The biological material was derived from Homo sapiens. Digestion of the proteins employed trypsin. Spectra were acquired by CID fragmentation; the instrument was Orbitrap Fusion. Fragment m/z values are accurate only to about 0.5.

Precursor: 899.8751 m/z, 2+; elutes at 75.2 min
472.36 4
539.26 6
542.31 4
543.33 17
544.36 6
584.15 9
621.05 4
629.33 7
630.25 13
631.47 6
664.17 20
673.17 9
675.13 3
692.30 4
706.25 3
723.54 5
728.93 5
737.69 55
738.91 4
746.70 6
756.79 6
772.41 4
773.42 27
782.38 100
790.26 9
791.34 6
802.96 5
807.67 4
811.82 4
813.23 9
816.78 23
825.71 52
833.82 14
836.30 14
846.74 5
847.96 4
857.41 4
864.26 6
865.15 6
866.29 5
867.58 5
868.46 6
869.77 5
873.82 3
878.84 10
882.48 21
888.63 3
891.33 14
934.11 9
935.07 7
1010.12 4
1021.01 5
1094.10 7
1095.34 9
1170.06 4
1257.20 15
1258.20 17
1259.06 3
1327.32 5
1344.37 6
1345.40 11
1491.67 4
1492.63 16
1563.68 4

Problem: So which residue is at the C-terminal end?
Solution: Methionine, symbol M.

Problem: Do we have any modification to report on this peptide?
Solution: Yes. Reportable: a TMT 6/10/11-plex tag on the N-terminus, carbamidomethylation on C5 and carbamidomethylation on C8.

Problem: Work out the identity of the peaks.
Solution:
m/z 472.36: b2
m/z 542.31: y5
m/z 543.33: b3
m/z 544.36: b3+i
m/z 630.25: b4
m/z 772.41: b5-H2O
m/z 773.42: b5-NH3
m/z 790.26: b5
m/z 791.34: b5+i
m/z 934.11: b7 or y8-H2O
m/z 1257.20: b9
m/z 1344.37: b10
m/z 1491.67: b11

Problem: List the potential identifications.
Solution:
* [+229.1629]-NQASC[+57.0215]GSC[+57.0215]YSFASM [99%]

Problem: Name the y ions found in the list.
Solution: y5.

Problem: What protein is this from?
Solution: Dipeptidyl peptidase 1 (CTSC, P53634), residues 251 to 264.